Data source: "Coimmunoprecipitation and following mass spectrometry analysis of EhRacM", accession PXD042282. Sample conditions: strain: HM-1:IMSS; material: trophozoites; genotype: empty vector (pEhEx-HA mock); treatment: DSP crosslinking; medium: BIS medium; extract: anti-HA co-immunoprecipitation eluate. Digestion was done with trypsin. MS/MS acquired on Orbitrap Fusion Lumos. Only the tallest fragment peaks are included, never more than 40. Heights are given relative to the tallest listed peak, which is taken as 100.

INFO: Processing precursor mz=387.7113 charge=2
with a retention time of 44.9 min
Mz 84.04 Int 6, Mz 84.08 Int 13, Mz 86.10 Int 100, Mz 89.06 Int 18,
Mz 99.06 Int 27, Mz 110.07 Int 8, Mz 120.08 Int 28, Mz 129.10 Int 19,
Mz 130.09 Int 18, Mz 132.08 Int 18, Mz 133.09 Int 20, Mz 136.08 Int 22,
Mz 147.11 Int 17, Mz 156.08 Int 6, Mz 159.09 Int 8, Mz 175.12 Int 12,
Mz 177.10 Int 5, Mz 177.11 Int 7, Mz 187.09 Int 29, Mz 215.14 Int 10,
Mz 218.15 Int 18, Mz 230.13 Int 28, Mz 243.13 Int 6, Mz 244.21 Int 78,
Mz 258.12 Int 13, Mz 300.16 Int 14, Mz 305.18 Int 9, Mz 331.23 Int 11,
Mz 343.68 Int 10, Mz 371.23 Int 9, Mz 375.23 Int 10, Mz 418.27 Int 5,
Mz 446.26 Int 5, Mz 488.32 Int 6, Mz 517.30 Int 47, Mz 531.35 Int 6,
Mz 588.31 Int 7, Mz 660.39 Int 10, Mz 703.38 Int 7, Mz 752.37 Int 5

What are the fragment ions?
147.11 y1, 218.15 y2, 331.23 y3, 446.26 y4, 517.30 y5, 703.38 y6, 258.12 b2, 129.10 y1-H2O, 130.09 y1-NH3, 343.68 y6-NH3(2+), 230.13 a2, 300.16 int ADI, 84.08 imm(K-NH3), 86.10 imm(L/I), 159.09 imm(W)

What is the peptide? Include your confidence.
  AWADIAK, probability 0.99

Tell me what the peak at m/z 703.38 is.
m/z 703.38 is assigned as y6, that is, the last 6 residues (WADIAK), charge 1+.

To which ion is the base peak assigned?
m/z 86.10, ion imm(L/I), the immonium ion of leucine or isoleucine.

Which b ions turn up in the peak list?
b2.